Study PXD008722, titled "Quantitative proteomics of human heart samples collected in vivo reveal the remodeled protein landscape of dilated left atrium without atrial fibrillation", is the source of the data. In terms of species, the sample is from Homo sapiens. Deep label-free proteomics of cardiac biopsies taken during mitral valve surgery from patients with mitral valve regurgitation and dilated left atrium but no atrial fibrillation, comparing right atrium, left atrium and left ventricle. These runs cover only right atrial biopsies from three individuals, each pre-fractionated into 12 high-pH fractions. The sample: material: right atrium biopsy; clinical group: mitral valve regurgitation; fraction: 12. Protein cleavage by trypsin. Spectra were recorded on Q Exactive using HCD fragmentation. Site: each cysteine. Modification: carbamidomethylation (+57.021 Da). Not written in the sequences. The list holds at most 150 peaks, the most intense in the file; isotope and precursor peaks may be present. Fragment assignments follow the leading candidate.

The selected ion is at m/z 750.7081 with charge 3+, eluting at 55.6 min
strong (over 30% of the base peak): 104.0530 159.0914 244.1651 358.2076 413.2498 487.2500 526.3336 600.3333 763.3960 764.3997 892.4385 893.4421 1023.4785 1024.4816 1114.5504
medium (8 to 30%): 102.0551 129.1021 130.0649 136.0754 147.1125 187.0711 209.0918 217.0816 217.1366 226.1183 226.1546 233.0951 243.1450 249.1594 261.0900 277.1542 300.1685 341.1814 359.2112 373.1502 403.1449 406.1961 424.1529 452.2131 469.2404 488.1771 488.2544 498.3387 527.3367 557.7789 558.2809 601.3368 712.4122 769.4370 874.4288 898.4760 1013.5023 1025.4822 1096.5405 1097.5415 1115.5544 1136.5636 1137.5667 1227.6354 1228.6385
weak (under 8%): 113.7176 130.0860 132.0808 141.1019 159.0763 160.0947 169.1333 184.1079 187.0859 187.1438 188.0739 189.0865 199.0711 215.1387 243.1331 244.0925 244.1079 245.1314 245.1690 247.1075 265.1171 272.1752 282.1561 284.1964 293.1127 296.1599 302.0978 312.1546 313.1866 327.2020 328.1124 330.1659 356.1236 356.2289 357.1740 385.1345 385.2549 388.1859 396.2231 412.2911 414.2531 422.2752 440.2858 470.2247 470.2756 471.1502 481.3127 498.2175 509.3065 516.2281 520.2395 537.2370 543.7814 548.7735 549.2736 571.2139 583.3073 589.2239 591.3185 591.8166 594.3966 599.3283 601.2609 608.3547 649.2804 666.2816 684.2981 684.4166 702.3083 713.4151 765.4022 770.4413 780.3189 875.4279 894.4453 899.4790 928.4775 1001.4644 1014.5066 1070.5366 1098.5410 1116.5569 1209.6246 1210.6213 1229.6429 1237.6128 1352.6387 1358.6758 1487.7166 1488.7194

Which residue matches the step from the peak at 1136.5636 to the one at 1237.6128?
Delta = 101.0492; match: threonine (T) (residue mass 101.0477).

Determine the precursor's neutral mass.
Subtract 1.00728 from the m/z and multiply the result by 3: 2249.102 Da.

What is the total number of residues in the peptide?
Residues: 19.

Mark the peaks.
147.11 -> y1, 244.17 -> y2, 358.21 -> y3, 487.25 -> y4, 600.33 -> y5, 763.40 -> y6, 892.44 -> y7, 1023.48 -> y8, 1136.56 -> y9, 1237.61 -> y10, 1352.64 -> y11, 243.15 -> b2, 300.17 -> b3, 413.25 -> b4, 526.33 -> b5, 712.41 -> b6, 769.44 -> b7, 898.48 -> b8, 1013.50 -> b9, 1114.55 -> b10, 557.78 -> b10 2+, 1227.64 -> b11, 1358.68 -> b12, 1487.72 -> b13, 129.10 -> y1-H2O, 130.09 -> y1-NH3, 226.15 -> y2-H2O, 341.18 -> y3-NH3, 469.24 -> y4-H2O, 470.22 -> y4-NH3, 583.31 -> y5-NH3, 874.43 -> y7-H2O, 226.12 -> b2-NH3, 282.16 -> b3-H2O, 396.22 -> b4-NH3, 509.31 -> b5-NH3, 1096.54 -> b10-H2O, 548.77 -> b10-H2O 2+, 1209.62 -> b11-H2O, 385.25 -> a4, 498.34 -> a5, 684.42 -> a6, 159.08 -> internal-GE-CO, 187.07 -> internal-GE, 187.14 -> internal-TL-CO, 189.09 -> internal-DT-CO, 199.07 -> internal-DT-H2O, 215.14 -> internal-TL, 217.08 -> internal-DT, 217.14 -> internal-LM-CO, 233.10 -> internal-ME-CO, 243.13 -> internal-LE, 244.09 -> internal-EN, 244.11 -> internal-WG, 245.13 -> internal-LM, 249.16 -> internal-YL-CO, 261.09 -> internal-ME, 265.12 -> internal-EY-CO, 277.15 -> internal-YL, 284.20 -> internal-GII, 293.11 -> internal-EY, 302.10 -> internal-GED, 312.15 -> internal-DTL-H2O, 330.17 -> internal-DTL, 357.17 -> internal-LEN, 373.15 -> internal-WGE, 388.19 -> internal-EYL-H2O, 403.14 -> internal-GEDT, 406.20 -> internal-EYL, 412.29 -> internal-KGII, 424.15 -> internal-MEY, 470.28 -> internal-GIIW, 488.18 -> internal-WGED, 520.24 -> internal-YLEN, 537.24 -> internal-LMEY, 102.06 -> imm E, 104.05 -> imm M, 136.08 -> imm Y, 159.09 -> imm W, 160.09 -> imm W 13C, 245.17 -> y2 13C, 359.21 -> y3 13C, 414.25 -> b4 13C, 488.25 -> y4 13C, 527.34 -> b5 13C, 549.27 -> b10-H2O 2+ 13C, 558.28 -> b10 2+ 13C, 601.34 -> y5 13C, 713.42 -> b6 13C, 764.40 -> y6 13C, 765.40 -> y6 13C2, 770.44 -> b7 13C, 875.43 -> y7-H2O 13C, 893.44 -> y7 13C, 894.45 -> y7 13C2, 899.48 -> b8 13C, 1014.51 -> b9 13C, 1024.48 -> y8 13C, 1025.48 -> y8 13C2, 1097.54 -> b10-H2O 13C, 1098.54 -> b10-H2O 13C2, 1115.55 -> b10 13C, 1116.56 -> b10 13C2, 1137.57 -> y9 13C, 1210.62 -> b11-H2O 13C, 1228.64 -> b11 13C, 1229.64 -> b11 13C2, 1488.72 -> b13 13C

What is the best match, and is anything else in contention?
#1 NKGIIWGEDTLMEYLENPK [near certain, 99%]

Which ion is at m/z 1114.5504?
The ion b10 accounts for m/z 1114.5504: the first 10 residues (NKGIIWGEDT), charge 1+.

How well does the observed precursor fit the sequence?
Calc. m/z 750.7085, error -0.6 ppm.

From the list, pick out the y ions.
y1, y2, y3, y4, y5, y6, y7, y8, y9, y10 and y11.